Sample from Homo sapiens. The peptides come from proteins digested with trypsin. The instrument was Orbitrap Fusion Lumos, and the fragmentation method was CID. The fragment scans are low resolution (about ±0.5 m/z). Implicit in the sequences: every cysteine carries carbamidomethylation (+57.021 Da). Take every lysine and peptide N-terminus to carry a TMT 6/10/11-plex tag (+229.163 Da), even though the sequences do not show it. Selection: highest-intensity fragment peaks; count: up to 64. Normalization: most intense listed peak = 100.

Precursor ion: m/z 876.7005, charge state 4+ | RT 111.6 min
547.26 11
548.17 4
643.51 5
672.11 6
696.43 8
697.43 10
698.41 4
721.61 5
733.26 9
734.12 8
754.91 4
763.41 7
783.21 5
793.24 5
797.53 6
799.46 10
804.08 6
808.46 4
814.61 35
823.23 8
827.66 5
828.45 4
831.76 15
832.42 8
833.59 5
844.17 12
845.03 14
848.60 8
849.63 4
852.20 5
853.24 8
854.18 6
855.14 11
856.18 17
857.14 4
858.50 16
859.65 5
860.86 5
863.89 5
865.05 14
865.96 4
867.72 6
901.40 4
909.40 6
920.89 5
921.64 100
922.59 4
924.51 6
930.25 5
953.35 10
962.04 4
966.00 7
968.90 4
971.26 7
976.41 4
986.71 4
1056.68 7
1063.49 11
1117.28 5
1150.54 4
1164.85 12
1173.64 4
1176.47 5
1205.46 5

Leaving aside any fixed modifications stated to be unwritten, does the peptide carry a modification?
No.

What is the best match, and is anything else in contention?
KYQDEYGVSSIIPNFQISQDSVGNSNR [0.99]

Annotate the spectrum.
921.64 = b12^2, 831.76 = y15^2, 865.05 = b11^2, 1164.85 = b16^2, 1063.49 = y10, 547.26 = y5, 733.26 = y7, 848.60 = y8, 1176.47 = y11, 976.41 = y9, 849.63 = y8 iso1, 548.17 = y5 iso1

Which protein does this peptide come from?
E3 ubiquitin-protein ligase RNF138 (RNF138, Q8WVD3), residues 107 to 133.